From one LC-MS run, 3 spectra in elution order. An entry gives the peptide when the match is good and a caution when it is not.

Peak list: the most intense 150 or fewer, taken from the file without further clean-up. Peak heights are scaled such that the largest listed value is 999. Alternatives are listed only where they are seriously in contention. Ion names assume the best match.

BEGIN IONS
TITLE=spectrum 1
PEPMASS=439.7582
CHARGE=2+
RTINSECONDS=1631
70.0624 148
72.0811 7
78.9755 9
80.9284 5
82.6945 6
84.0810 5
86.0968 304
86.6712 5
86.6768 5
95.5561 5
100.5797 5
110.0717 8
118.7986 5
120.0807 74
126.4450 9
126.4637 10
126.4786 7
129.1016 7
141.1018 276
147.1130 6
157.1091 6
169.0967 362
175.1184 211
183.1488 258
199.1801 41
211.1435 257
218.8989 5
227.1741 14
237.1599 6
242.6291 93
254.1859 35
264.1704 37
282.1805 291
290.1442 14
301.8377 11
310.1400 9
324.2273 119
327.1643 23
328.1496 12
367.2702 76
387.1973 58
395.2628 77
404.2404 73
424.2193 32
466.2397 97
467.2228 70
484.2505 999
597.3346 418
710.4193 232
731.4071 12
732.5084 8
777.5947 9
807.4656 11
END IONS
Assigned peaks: 597.3346 y5, 169.0967 b2, 86.0968 Imm-L/I, 282.1805 b3, 141.1018 a2, 183.1488 int PI-CO, 211.1435 int PI, 710.4193 y6, 175.1184 y1, 404.2404 y7++, 264.1704 b3-H2O, 254.1859 a3, 807.4656 y7, 310.1400 int PPD, 157.1091 y1-H2O
Call: APIPPDLR (likely, 70%)
Measured neutral mass: 877.502 Da

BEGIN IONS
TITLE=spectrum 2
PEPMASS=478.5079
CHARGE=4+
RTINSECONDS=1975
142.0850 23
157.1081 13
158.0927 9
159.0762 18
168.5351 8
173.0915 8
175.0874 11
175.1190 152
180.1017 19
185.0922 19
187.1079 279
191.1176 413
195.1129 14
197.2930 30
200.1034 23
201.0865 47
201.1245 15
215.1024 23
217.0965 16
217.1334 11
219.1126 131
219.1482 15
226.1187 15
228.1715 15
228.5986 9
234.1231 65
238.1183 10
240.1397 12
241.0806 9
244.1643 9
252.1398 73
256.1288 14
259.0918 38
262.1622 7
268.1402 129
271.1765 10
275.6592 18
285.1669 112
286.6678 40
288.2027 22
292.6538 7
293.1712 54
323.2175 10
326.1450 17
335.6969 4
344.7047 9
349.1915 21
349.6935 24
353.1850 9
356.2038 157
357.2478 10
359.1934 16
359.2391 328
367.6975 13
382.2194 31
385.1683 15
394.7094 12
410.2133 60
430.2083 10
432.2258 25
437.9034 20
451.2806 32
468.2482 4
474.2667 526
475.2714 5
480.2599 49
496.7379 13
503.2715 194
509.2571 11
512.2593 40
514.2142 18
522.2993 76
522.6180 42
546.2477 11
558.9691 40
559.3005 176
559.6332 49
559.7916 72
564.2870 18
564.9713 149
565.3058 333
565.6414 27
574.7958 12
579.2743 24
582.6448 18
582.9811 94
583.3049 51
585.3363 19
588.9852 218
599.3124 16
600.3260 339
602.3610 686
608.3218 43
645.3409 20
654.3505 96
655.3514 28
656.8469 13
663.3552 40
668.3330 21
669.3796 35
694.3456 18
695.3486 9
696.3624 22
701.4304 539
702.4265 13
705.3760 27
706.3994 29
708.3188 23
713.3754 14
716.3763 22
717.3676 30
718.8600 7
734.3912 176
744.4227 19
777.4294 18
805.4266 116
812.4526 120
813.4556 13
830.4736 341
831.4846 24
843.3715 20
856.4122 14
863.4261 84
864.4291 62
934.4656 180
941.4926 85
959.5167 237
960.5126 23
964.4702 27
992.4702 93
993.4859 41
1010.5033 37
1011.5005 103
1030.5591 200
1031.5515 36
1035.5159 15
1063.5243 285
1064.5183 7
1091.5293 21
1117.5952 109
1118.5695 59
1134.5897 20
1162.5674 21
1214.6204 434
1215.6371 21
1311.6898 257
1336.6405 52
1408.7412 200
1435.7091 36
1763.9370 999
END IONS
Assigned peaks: 1763.9370 y16, 602.3610 y5, 701.4304 y6, 474.2667 y4, 191.1176 a2, 830.4736 y7, 600.3260 b5, 359.2391 y3, 1063.5243 b10-H2O, 1311.6898 y12, 959.5167 y8, 1030.5591 y9, 1408.7412 y13, 503.2715 b4, 559.3005 y10++, 356.2038 int AQR, 175.1190 y1, 564.9713 y15+++, 219.1126 b2, 285.1669 int QR, 252.1398 b4++, 293.1712 y5-NH3++, 480.2599 y8++, 201.0865 int AE, 259.0918 int EE, 382.2194 int QRP, 432.2258 b8-H2O++, 831.4846 y7 isotope, 579.2743 int PPPSAE, 960.5126 y8 isotope, 200.1034 int AQ, 288.2027 y2, 696.3624 y13-NH3++, 349.1915 b6++, 437.9034 y12+++, 585.3363 y5-NH3, 185.0922 int PS, 514.2142 int PSAEE, 159.0762 int SA, 599.3124 y11-NH3++, 385.1683 int PSAE, 228.1715 int VK, 195.1129 int PP, 256.1288 int PSA, 157.1081 y1-H2O, 271.1765 y2-NH3, 238.1183 int PSA-H2O, 241.0806 int EE-H2O, 158.0927 y1-NH3, 173.0915 int AE-CO, 1064.5183 b10-H2O isotope, 475.2714 y4 isotope
Call: FAQRPPPSAEEVKDALR (confident, 99%)
Monoisotopic mass: 1910.0010 Da; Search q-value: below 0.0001; Protein match: Aspartate-semialdehyde dehydrogenase (SMACR_01246, A0A8S8ZET6); Measured neutral mass: 1910.002 Da

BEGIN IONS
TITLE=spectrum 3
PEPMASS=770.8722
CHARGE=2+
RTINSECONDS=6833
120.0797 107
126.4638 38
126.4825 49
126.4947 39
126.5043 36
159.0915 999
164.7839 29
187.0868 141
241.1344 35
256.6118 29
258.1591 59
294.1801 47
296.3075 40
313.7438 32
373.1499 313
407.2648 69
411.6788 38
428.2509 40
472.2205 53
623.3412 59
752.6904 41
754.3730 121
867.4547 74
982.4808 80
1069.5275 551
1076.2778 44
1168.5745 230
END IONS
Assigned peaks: 159.0915 Imm-W, 1069.5275 y9, 373.1499 b3, 1168.5745 y10, 754.3730 y6, 120.0797 Imm-F, 982.4808 y8, 867.4547 y7, 407.2648 y3, 623.3412 y5, 472.2205 b4, 294.1801 y2
Call: DAWVSDLMTDLFK (confident, 99%)
Monoisotopic mass: 1539.7279 Da; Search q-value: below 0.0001; Protein match: Uncharacterized protein (SMACR_07792, A0A8S8ZM22); Measured neutral mass: 1539.730 Da

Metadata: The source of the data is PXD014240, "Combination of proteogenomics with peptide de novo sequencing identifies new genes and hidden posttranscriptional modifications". The sample originates from Sordaria macrospora. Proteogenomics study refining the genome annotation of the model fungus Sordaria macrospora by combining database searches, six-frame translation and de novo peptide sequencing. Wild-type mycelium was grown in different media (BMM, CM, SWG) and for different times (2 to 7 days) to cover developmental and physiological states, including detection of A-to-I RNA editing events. The sample: strain: R19027 (wild type); genotype: wild type; genome: PRJNA391581; material: mycelium; time: 7 days; medium: BMM liquid medium; method: trypsin digestion, pH 8. The peptides result from digestion with trypsin.